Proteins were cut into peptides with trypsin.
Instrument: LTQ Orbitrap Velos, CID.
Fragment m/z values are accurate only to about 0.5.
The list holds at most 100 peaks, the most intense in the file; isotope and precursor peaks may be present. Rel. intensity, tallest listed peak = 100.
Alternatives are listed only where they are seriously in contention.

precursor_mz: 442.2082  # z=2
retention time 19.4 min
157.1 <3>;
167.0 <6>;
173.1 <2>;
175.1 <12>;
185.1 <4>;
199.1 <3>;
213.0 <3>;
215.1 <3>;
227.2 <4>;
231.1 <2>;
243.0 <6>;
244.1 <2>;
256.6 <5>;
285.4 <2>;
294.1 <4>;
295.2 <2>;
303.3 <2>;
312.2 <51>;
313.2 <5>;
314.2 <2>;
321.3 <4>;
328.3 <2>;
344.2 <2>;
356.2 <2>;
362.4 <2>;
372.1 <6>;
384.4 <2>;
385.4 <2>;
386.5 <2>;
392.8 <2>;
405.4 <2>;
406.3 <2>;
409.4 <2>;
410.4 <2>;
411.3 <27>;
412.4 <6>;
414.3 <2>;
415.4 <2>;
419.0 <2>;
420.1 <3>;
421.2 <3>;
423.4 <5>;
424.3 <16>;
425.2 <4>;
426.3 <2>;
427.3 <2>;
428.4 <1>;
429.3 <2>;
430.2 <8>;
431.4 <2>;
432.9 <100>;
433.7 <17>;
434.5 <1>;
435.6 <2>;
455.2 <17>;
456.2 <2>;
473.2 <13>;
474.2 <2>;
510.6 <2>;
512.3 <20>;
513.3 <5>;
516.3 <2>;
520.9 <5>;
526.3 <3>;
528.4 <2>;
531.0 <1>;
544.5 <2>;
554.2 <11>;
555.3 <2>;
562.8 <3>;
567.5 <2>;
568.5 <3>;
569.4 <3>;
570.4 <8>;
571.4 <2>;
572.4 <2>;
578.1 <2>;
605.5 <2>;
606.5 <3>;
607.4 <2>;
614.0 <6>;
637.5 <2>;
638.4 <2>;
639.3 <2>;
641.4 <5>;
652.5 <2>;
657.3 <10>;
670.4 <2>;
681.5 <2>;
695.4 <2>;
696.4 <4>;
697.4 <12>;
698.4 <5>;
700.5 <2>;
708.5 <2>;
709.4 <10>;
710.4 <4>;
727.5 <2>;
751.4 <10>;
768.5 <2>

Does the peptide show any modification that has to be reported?
Yes, record cyclisation to pyroglutamate on the N-terminus.

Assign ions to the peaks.
ion	m/z
p-H2O++	432.9
y2+	312.2
y3+	411.3
y4+	512.3
b4-H2O+	455.2
b4+	473.2
y1+	175.1
b5-H2O+	554.2
b6+	709.4
b3+	372.1
y3+ isotope	412.4
y5+	641.4
y4+ isotope	513.3
b6+ isotope	710.4
a2+	215.1
y1-H2O+	157.1
b4+ isotope	474.2

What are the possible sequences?
(-17.03)-QMETVHR (confidence 0.99)

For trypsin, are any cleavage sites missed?
Missed sites: 0.

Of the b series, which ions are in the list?
b3, b4 and b6.